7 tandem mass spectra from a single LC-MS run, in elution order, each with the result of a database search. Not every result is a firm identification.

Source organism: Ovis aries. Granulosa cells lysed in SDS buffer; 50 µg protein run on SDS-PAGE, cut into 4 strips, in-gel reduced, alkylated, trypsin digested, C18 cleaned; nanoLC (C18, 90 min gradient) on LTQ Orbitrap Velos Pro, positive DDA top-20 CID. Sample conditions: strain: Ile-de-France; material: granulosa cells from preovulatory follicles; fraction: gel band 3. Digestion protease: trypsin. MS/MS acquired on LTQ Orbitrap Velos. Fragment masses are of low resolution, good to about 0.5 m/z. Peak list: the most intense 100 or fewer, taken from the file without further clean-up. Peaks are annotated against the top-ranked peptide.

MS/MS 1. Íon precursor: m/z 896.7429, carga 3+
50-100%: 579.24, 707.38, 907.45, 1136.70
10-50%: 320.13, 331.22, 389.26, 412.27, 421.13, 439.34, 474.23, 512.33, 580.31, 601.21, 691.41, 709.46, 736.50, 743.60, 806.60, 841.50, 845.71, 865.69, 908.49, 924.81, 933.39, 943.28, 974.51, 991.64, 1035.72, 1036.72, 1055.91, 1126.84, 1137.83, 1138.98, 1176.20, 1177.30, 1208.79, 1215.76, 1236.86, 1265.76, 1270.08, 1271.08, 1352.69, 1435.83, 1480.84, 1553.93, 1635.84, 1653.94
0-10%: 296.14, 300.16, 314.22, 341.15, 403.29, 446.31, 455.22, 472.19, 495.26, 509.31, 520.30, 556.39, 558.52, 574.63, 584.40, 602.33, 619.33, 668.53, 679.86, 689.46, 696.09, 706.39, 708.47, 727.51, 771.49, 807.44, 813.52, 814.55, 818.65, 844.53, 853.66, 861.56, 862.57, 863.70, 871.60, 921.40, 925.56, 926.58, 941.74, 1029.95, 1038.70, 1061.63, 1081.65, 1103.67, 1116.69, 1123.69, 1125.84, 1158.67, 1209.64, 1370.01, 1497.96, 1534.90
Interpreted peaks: 579.24 (y5+) | 707.38 (y6+) | 806.60 (y7+) | 907.45 (y8+) | 1035.72 (y9+) | 1136.70 (y10+) | 1480.84 (y14+) | 924.81 (y17++) | 1038.70 (y19++) | 1125.84 (y20++) | 1176.20 (y21++) | 439.34 (b4+) | 841.50 (b7+) | 1208.79 (b10+) | 1265.76 (b11+) | 1352.69 (b12+) | 727.51 (b13++) | 1653.94 (b15+) | 991.64 (b18++) | 1055.91 (b19++) | 689.46 (y6-H2O+) | 1116.69 (y20-H2O++) | 1061.63 (b9-H2O+) | 1635.84 (b15-H2O+) | 818.65 (b15-H2O++) | 813.52 (a7+) | 580.31 (y5+ isotope) | 708.47 (y6+ isotope) | 807.44 (y7+ isotope) | 908.49 (y8+ isotope) | 1036.72 (y9+ isotope) | 1137.83 (y10+ isotope) | 1209.64 (b10+ isotope)
Ranked matches:
  SSYTC(pam)EVTHEGSTVTKTVKPSEC(cam)S (85%)
Precursor error: +0.5 ppm | Bond coverage: 14 of 23 | Order not shown by the fragments: S1-Y3, E6-V7, T8-E10, P20-S24

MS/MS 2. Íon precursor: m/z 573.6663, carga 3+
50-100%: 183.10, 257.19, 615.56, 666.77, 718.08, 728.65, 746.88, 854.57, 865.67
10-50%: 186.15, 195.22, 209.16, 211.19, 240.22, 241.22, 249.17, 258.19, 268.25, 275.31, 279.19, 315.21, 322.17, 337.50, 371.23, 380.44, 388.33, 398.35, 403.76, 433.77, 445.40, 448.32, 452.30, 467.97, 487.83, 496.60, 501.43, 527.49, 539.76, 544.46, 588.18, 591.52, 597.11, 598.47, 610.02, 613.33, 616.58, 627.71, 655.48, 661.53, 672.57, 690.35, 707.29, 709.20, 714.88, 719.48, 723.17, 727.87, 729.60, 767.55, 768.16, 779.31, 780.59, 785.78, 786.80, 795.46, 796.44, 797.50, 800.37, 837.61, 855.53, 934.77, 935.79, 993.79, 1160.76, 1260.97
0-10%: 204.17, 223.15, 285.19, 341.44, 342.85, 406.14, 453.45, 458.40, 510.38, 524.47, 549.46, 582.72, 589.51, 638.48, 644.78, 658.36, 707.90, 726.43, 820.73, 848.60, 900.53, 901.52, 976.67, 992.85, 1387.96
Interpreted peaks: 275.31 (y2+) | 388.33 (y3+) | 501.43 (y4+) | 615.56 (y5+) | 728.65 (y6+) | 865.67 (y7+) | 993.79 (y8+) | 597.11 (y10++) | 661.53 (y11++) | 718.08 (y12++) | 767.55 (y13++) | 398.35 (b3+) | 527.49 (b4+) | 655.48 (b5+) | 726.43 (b6+) | 854.57 (b7+) | 496.60 (b8++) | 610.02 (b10++) | 666.77 (b11++) | 723.17 (b12++) | 598.47 (y5-NH3+) | 976.67 (y8-NH3+) | 268.25 (b2-NH3+) | 510.38 (b4-NH3+) | 638.48 (b5-NH3+) | 257.19 (y2-H2O+ or a2+) | 616.58 (y5+ isotope) | 729.60 (y6+ isotope) | 855.53 (b7+ isotope)
Ranked matches:
  K(cam)VIEQAQHINLLQK (40%)
  (cam)-KVIEQAQHINLLQK (30%)
The peaks do not settle the modification site.

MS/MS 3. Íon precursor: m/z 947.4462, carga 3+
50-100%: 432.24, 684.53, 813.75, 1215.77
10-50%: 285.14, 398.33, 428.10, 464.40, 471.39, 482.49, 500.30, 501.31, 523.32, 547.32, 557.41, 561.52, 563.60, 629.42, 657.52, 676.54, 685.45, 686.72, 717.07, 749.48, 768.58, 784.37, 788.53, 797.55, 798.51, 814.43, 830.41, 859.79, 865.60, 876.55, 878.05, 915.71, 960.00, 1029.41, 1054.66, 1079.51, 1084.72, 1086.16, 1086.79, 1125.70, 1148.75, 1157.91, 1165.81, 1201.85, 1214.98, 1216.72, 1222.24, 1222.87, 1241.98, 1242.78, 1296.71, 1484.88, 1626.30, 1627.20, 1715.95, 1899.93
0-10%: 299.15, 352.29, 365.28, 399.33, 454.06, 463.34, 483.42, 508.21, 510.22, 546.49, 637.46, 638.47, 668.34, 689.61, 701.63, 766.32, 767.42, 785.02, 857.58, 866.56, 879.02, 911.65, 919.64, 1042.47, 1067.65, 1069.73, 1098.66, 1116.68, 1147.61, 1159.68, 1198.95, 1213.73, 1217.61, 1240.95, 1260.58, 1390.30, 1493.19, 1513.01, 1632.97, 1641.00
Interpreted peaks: 432.24 (y4+) | 547.32 (y5+) | 684.53 (y6+) | 797.55 (y7+) | 463.34 (y8++) | 1125.70 (y10+) | 563.60 (y10++) | 1240.95 (y11+) | 813.75 (y14++) | 878.05 (y15++) | 1086.16 (y18++) | 1157.91 (y19++) | 1222.24 (y20++) | 285.14 (b3+) | 398.33 (b4+) | 1215.77 (b10+) | 1715.95 (b14+) | 1147.61 (b19++) | 1148.75 (y19-H2O++) | 685.45 (y6+ isotope) | 1216.72 (b10+ isotope)
Ranked matches:
  VGQLEE(me)QC(cam)QEPC(cam)QDTVKIHDVTGR (35%)
  VGQLEEQC(cam)QE(me)PC(cam)QDTVKIHDVTGR (30%)
  VGQLE(me)EQC(cam)QEPC(cam)QDTVKIHDVTGR (15%)
The peaks do not settle the modification site.

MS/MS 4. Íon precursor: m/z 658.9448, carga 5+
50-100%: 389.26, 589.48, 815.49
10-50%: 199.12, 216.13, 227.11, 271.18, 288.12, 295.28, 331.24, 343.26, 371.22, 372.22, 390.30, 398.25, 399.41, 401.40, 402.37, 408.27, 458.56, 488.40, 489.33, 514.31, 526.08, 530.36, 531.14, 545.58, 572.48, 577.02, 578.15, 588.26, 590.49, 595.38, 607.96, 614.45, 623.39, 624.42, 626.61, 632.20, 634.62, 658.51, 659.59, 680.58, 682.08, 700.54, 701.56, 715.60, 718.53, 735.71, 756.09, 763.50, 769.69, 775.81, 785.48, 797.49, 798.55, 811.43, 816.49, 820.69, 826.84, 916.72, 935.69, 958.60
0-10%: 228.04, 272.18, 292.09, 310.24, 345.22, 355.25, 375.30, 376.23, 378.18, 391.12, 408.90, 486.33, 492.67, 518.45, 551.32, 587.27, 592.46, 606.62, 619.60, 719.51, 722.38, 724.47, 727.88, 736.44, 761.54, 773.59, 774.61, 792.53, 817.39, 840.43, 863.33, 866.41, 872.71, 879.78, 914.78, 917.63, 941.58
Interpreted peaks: 288.12 (y2+) | 389.26 (y3+) | 488.40 (y4+) | 589.48 (y5+) | 718.53 (y6+) | 815.49 (y7+) | 916.72 (y8+) | 331.24 (b3+) | 587.27 (b5+) | 935.69 (b17++) | 390.30 (y3+ isotope) | 489.33 (y4+ isotope) | 590.49 (y5+ isotope) | 816.49 (y7+ isotope) | 917.63 (y8+ isotope)
Ranked matches:
  AVC(cam)QKPEISN(deam)GKLSVEKDQYVTPETVTIR (40%)
  AVC(cam)QKPEISNGKLSVEKDQ(deam)YVTPETVTIR (10%)
The peaks do not settle the modification site.

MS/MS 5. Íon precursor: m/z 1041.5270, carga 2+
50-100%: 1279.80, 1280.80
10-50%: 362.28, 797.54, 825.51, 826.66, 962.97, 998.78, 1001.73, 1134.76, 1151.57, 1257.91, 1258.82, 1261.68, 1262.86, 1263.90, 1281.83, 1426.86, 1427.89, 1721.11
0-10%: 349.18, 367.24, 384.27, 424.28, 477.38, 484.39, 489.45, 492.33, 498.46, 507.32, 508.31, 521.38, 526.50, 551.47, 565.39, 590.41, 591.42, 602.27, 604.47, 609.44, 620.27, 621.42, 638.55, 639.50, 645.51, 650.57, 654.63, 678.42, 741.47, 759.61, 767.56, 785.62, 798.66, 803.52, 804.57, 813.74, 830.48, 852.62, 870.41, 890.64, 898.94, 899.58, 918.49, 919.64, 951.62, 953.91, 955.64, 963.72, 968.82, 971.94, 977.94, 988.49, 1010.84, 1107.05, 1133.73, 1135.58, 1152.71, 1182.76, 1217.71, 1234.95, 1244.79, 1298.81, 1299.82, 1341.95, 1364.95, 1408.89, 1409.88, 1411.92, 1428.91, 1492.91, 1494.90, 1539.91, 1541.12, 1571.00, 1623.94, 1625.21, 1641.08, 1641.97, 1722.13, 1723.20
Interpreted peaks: 362.28 (y3+) | 477.38 (y4+) | 590.41 (y5+) | 741.47 (y6+) | 870.41 (y7+) | 998.78 (y8+) | 1182.76 (y10+) | 1279.80 (y11+) | 1426.86 (y12+) | 1539.91 (y13+) | 1641.08 (y14+) | 962.97 (y17++) | 803.52 (b8+) | 1341.95 (b13+) | 1492.91 (b14+) | 1721.11 (b16+) | 968.82 (b18++) | 1261.68 (y11-H2O+) | 1262.86 (y11-NH3+) | 1408.89 (y12-H2O+) | 1409.88 (y12-NH3+) | 1623.94 (y14-NH3+) | 424.28 (b5-H2O+) | 638.55 (b7-H2O+) | 785.62 (b8-H2O+) | 1263.90 (y11-NH3+ isotope) | 1280.80 (y11+ isotope) | 1427.89 (y12+ isotope) | 1641.97 (y14+ isotope) | 1722.13 (b16+ isotope)
Ranked matches:
  SAPSVTLFPPSKEELDTNK with a sodium ion in place of a proton (+21.982 Da) (unlocalised) (90%)
From protein: Ig-like domain-containing protein (JEQ12_007521, A0A836CU14) | Organism: Ovis aries

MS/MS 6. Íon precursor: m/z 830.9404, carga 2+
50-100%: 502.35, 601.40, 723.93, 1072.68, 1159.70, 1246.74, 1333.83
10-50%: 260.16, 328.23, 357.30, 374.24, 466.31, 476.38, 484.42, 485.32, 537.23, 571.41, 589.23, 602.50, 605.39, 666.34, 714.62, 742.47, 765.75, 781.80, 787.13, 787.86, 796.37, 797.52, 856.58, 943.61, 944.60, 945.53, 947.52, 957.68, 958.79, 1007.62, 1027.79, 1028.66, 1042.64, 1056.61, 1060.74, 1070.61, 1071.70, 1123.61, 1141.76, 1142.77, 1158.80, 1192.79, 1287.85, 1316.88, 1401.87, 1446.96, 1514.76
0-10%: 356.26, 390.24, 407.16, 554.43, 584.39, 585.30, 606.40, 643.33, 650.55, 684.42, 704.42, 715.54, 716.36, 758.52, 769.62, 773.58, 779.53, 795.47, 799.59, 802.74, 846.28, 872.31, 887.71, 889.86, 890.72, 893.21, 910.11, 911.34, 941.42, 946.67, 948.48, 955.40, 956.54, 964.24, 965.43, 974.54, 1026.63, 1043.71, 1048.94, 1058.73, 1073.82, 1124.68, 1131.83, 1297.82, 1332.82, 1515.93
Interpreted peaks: 260.16 (y2+) | 374.24 (y3+) | 601.40 (y5+) | 714.62 (y6+) | 957.68 (y8+) | 1072.68 (y9+) | 1159.70 (y10+) | 1246.74 (y11+) | 1333.83 (y12+) | 1446.96 (y13+) | 723.93 (y13++) | 328.23 (b3+) | 704.42 (b7+) | 947.52 (b9+) | 1060.74 (b10+) | 1287.85 (b12+) | 1401.87 (b13+) | 1514.76 (b14+) | 356.26 (y3-H2O+) | 357.30 (y3-NH3+) | 584.39 (y5-NH3+) | 571.41 (b6-H2O+) | 1042.64 (b10-H2O+) | 484.42 (b5-H2O+ or y4-H2O+) | 502.35 (y4+ or b5+) | 1141.76 (b11-H2O+ or y10-H2O+) | 602.50 (y5+ isotope) | 715.54 (y6+ isotope) | 958.79 (y8+ isotope) | 1043.71 (b10-H2O+ isotope) | 1073.82 (y9+ isotope) | 1515.93 (b14+ isotope)
Ranked matches:
  TIISSSN(deam)ENLVQNLK (85%)
  TIISSSNEN(deam)LVQNLK (10%)
The peaks do not settle the modification site.
Precursor error: -1.0 ppm | Bond coverage: 11 of 14 | From protein: Uncharacterized protein (LOC114117619, A0AC11D390) | Organism: Ovis aries | Order not shown by the fragments: T1-I2, E8-N9, V11-Q12

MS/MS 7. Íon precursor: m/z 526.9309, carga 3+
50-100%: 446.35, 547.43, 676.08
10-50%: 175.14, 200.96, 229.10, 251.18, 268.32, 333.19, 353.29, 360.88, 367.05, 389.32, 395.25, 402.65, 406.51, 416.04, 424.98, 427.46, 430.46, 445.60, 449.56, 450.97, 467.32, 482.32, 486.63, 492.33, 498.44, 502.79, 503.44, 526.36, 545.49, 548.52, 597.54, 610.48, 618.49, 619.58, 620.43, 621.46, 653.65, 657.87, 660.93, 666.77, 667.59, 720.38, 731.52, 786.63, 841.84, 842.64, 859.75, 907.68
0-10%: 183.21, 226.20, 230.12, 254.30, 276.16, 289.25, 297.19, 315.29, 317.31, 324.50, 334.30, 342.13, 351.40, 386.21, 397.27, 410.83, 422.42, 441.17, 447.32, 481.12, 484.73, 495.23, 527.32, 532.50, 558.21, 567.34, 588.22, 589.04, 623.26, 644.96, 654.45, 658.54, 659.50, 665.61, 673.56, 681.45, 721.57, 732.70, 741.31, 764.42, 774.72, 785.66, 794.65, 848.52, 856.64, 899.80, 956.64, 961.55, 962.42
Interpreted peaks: 175.14 (y1+) | 333.19 (y3+) | 446.35 (y4+) | 547.43 (y5+) | 618.49 (y6+) | 731.52 (y7+) | 430.46 (y8++) | 676.08 (y12++) | 229.10 (b2+) | 342.13 (b3+) | 720.38 (b6+) | 848.52 (b7+) | 424.98 (b7++) | 961.55 (b8+) | 315.29 (y3-H2O+) | 567.34 (b5+ or b10++) | 447.32 (y4+ isotope) | 548.52 (y5+ isotope) | 721.57 (b6+ isotope) | 732.70 (y7+ isotope)
Ranked matches:
  VELPQDQLATLTGR + a calcium ion in place of two protons (+37.947 Da) (site open) (90%)